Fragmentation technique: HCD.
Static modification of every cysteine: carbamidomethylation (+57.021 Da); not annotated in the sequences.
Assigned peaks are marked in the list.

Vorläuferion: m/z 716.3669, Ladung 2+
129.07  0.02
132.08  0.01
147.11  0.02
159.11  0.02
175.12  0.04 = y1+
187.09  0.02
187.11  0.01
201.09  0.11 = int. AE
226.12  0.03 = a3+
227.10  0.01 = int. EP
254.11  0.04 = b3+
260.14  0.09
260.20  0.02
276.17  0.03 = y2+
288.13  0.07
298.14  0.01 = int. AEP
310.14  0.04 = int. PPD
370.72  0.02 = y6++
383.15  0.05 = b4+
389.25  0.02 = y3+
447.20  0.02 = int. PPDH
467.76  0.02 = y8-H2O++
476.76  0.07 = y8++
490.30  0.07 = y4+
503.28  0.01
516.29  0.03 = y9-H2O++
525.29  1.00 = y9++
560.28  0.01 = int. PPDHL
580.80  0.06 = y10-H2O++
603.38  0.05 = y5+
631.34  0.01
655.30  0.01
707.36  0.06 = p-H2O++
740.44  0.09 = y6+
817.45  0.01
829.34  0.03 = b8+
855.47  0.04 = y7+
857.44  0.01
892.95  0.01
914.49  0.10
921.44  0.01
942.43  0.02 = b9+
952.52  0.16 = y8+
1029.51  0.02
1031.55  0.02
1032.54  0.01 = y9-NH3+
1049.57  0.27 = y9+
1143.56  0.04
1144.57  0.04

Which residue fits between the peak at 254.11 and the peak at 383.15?
A residue mass of 129.04, that of glutamate (E), matches the observed gap of 129.04.

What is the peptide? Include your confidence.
{"[Gln->pyro-Glu]-QAAEPPDHLTITR": 0.99}

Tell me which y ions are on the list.
y1, y2, y3, y4, y5, y6, y7, y8 and y9.

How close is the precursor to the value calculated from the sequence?
Since the calculated m/z is 716.3650, the error works out to +2.7 ppm.